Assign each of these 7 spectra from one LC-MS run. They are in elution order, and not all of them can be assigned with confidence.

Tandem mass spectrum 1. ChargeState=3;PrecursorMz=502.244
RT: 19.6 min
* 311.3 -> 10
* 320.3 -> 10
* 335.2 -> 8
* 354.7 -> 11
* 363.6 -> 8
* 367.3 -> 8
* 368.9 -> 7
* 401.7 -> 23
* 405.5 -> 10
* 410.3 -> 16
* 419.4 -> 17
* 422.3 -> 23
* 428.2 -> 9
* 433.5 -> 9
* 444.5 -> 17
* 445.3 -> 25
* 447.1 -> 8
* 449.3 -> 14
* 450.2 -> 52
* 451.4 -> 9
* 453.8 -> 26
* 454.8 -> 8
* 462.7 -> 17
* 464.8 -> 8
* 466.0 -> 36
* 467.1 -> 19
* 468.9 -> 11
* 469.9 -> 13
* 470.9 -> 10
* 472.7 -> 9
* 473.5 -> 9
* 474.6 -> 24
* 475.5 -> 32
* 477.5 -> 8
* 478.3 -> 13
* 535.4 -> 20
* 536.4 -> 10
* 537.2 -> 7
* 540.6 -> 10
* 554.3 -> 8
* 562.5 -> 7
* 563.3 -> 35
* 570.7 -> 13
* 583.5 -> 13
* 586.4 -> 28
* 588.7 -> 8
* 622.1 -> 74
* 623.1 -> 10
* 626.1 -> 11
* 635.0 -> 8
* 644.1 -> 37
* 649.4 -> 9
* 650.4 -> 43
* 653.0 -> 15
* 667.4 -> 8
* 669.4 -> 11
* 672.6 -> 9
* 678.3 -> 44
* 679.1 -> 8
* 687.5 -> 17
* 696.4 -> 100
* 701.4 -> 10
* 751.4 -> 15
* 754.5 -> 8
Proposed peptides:
1. ISQHGGSSTSLS[Formyl]STK	about even, 45%
2. ISQHGGSSTS[Formyl]LSSTK	less likely, 15%
3. ISQHGGSSTSLSS[Formyl]TK	less likely, 15%
4. ISQHGGSSTSLSST[Formyl]K	less likely, 10%
Positional isomers that this scan does not fully resolve.
Observed mass: 1503.710 Da
Peak labels (best match):
ion	m/z
y14(2+)	696.4
y4	450.2
y6	650.4
y5	563.3
y13(2+)	653.0
y7	751.4
b4-NH3	449.3
y4 13C	451.4
b7	667.4
y3	335.2
b8	754.5
y12(2+)	588.7
b8-H2O(2+)	368.9

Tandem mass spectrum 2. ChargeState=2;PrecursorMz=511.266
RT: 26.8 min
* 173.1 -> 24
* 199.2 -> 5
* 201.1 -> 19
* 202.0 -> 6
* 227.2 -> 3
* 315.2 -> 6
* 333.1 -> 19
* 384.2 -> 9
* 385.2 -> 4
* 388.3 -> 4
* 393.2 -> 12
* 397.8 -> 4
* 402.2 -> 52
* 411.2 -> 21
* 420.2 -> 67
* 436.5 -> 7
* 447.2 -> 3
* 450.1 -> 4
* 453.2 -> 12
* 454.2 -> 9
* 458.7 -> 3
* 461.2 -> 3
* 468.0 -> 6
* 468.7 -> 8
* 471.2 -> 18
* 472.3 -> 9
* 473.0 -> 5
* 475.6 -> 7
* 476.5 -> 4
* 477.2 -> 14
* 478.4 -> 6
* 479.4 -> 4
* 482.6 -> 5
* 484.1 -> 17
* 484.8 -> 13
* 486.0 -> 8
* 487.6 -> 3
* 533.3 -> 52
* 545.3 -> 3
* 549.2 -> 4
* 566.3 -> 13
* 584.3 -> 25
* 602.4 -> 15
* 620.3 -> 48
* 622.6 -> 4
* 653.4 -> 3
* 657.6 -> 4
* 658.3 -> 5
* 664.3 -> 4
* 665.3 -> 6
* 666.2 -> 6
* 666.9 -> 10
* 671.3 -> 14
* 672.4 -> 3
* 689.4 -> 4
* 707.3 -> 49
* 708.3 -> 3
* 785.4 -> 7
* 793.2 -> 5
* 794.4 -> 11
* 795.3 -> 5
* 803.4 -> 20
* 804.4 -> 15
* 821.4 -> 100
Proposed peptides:
1. SLNSSISSAR	almost certain, 99%
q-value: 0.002
Observed mass: 1020.517 Da
Specificity: one end was not made by the enzyme
Order not fixed by the main ion series: S1-L2, S8-R10
Peak labels:
ion	m/z
y8	821.4
y4	420.2
y5	533.3
b4	402.2
y7	707.3
y6	620.3
b6-H2O	584.3
a2	173.1
y8(2+)	411.2
y8-H2O	803.4
b2	201.1
y3	333.1
b5-H2O	471.2
b6 or y6-H2O	602.4
b7-H2O	671.3
b4-H2O	384.2
a5	461.2
y7 13C	708.3

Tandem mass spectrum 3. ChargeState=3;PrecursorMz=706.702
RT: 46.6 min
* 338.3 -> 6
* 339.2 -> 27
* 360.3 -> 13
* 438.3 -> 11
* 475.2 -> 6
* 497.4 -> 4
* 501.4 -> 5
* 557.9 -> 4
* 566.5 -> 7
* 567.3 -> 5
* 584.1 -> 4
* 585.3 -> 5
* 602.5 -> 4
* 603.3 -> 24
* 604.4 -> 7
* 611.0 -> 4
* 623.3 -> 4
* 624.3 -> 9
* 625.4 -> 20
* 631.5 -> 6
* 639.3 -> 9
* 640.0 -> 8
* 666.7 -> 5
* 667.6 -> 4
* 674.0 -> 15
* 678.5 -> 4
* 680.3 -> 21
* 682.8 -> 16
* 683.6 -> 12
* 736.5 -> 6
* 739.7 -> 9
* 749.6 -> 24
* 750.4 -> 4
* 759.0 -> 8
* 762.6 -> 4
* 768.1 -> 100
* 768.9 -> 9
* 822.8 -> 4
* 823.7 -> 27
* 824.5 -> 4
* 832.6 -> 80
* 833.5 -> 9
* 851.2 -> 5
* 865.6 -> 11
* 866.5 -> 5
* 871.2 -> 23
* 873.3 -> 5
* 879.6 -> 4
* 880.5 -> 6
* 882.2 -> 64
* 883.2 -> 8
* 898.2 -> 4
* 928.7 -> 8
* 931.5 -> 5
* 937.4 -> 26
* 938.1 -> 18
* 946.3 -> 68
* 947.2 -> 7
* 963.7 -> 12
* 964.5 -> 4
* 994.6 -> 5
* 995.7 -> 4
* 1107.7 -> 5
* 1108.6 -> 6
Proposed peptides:
1. QVQVEGLSGNIKFDQN[Deamidated]GKR	almost certain, 98%
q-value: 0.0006
Observed mass: 2117.084 Da
Order not fixed by the main ion series: Q1-V2, N10-K12, F13-D14, G17-R19
Peak labels:
ion	m/z
y14(2+)	768.1
y15(2+)	832.6
y17(2+)	946.3
y16(2+)	882.2
b3-NH3	339.2
b14-H2O(2+)	749.6
y5	603.3
y12(2+)	682.8
y12-H2O(2+)	674.0
y3	360.3
b18-H2O(2+)	963.7
y7	865.6
b4-NH3	438.3
y13(2+)	739.7
y11(2+)	639.3
b6-NH3	624.3
y5 13C	604.4
y4	475.2
b10-H2O	994.6
y7 13C	866.5
y5-H2O	585.3
y10(2+)	611.0

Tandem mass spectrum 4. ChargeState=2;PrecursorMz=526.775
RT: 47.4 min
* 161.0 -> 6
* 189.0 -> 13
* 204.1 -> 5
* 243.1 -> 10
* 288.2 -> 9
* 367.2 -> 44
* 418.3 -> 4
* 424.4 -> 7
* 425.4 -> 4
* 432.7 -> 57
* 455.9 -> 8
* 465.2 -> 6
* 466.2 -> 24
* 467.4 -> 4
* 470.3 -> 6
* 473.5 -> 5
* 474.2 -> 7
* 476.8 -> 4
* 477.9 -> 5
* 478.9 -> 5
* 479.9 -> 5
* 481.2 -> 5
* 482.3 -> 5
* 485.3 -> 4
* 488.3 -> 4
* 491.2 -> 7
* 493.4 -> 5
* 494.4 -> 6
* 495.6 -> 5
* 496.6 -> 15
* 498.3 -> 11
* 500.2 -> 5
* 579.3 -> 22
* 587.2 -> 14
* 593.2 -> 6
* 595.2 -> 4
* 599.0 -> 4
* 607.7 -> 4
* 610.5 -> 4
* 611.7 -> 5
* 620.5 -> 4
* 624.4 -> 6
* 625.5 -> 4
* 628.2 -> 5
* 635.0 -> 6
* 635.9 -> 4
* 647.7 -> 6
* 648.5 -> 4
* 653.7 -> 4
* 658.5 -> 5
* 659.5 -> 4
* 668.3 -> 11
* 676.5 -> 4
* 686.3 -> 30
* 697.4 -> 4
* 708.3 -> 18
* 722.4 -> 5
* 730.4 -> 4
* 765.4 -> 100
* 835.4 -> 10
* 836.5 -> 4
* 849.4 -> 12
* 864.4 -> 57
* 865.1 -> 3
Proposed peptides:
1. GMVGELVYGK	almost certain, 99%
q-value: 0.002
Observed mass: 1051.535 Da
Specificity: one end was not made by the enzyme
Order not fixed by the main ion series: G9-K10
Peak labels:
ion	m/z
y7	765.4
y8	864.4
y8(2+)	432.7
y3	367.2
b7	686.3
y4	466.2
y5	579.3
y6	708.3
b6	587.2
b2	189.0
b8	849.4
b7-H2O	668.3
y9(2+)	498.3
b3	288.2
b5	474.2
a2	161.0
y2	204.1
y4 13C	467.4

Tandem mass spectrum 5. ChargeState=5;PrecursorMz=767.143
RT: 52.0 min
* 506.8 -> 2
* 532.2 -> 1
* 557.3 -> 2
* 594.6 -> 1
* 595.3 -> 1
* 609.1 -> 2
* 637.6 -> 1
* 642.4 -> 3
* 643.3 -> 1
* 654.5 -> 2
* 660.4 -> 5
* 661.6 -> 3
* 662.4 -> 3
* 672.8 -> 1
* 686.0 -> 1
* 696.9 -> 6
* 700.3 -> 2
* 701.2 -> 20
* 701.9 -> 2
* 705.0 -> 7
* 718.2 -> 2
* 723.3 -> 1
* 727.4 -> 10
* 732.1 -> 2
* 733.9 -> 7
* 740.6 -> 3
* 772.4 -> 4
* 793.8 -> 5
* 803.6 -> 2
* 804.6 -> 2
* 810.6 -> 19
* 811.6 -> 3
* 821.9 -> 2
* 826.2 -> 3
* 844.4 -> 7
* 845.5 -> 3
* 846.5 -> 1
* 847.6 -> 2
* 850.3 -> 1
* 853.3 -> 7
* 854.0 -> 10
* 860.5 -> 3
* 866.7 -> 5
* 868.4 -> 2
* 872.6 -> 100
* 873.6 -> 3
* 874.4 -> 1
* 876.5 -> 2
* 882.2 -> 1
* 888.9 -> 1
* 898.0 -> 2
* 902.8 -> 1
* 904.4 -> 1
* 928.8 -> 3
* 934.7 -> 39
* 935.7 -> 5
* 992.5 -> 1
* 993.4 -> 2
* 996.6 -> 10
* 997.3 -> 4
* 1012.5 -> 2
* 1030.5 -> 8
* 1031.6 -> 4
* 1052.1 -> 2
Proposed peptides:
1. TPLYGQPSWWGEDDSGAPSEDRHQEEPYSERPK selected as M+1	highly likely, 90%
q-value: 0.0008
Protein match: Centrosomal protein of 170 kDa protein B (Cep170b, Q80U49)
Protein positions: 164-196
Observed mass: 3830.679 Da (M+1 peak)
Order not fixed by the main ion series: T1-Q6, P7-S8, G11-E12, D13-K33
Peak labels:
ion	m/z
y23(3+)	872.6
y24(3+)	934.7
y21(3+)	810.6
y25(3+)	996.6
b9	1030.5
b8	844.4
b6	660.4
b9 13C	1031.6
b8 13C	845.5
b6-H2O	642.4
b6-H2O 13C	643.3

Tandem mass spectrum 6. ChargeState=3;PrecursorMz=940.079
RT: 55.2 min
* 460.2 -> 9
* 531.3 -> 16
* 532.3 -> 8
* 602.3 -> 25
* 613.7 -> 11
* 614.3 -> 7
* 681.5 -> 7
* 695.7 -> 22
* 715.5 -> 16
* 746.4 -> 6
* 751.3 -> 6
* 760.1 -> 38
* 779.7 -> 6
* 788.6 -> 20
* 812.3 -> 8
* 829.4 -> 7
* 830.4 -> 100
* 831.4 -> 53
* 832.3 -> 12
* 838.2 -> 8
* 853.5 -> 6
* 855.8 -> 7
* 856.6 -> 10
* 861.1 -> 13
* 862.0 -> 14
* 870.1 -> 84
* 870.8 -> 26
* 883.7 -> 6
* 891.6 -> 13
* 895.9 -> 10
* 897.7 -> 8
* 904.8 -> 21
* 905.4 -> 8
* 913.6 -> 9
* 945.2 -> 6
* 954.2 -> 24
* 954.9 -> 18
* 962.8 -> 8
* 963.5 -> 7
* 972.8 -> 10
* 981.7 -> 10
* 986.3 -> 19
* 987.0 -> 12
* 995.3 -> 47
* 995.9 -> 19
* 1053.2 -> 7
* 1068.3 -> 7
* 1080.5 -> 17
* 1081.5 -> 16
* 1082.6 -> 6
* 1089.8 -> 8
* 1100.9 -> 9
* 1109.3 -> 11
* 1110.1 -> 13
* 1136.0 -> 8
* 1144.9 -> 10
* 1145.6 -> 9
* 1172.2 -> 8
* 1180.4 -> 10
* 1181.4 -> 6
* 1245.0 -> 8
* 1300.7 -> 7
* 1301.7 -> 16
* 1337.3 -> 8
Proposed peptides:
1. NHEM[Oxidation]LEGNERYEGYC[Trioxidation]VDLAAEIAK	highly likely, 90%
Observed mass: 2817.215 Da
Order not fixed by the main ion series: N1-H2, E3-E12, G13-Y14, C15-V16, D17-L18, E21-K24
Peak labels:
ion	m/z
y8	830.4
b14(2+)	870.1
y8 13C	831.4
b16(2+)	995.3
b12(2+)	760.1
y6	602.3
b13(2+) or y14-NH3(2+)	788.6
y10	1080.5
y5	531.3
y7 or y13(2+)	715.5
b19(2+)	1144.9
y22(3+)	856.6
y4	460.2
y12	1300.7

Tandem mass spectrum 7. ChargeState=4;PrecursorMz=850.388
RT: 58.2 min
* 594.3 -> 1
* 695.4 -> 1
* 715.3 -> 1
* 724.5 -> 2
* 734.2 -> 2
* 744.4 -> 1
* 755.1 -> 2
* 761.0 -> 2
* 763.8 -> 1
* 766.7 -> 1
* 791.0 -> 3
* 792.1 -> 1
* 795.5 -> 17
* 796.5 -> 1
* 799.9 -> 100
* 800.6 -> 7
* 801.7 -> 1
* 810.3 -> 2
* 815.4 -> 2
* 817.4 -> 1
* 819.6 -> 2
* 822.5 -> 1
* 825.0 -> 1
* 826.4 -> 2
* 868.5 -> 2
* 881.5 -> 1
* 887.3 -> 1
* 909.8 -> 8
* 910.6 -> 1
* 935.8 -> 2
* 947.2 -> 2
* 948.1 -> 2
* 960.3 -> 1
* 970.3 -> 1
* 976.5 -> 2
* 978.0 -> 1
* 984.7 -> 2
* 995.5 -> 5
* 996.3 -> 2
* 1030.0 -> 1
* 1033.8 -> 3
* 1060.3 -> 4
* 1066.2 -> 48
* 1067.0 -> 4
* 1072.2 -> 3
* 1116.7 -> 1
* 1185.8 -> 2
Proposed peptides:
1. TTPDGSIGEMEHPENDLRPLPDVAMTGTC[Carbamidomethyl]TR selected as M+1	about even, 40%
2. other	about even, 60%
Observed mass: 3397.523 Da (M+1 peak)
Peak labels:
ion	m/z
y29(3+)	1066.2
b22-H2O(3+)	795.5
y24(3+)	909.8
y28(3+)	1033.8
y19(2+)	1072.2
y25(3+)	947.2
y20(3+)	761.0
y26(3+)	976.5

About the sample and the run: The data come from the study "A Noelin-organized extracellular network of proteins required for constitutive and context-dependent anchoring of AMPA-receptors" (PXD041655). Organisms in this study: Mus musculus and Rattus norvegicus. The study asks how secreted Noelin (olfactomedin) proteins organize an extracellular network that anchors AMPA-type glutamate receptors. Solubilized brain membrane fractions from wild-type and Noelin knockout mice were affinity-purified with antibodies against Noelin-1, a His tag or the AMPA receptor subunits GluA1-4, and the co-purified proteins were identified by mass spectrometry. Sample conditions: method: Orbitrap Elite, nanoLC-MS/MS, CID top-10, positive; genotype: Noelin-1/2/3 triple knockout; treatment: affinity purification with anti-GluA1-4 antibody mix. The peptides result from digestion with trypsin. Ions fragmented via CID. MS2 resolution: low (0.5 m/z tolerance).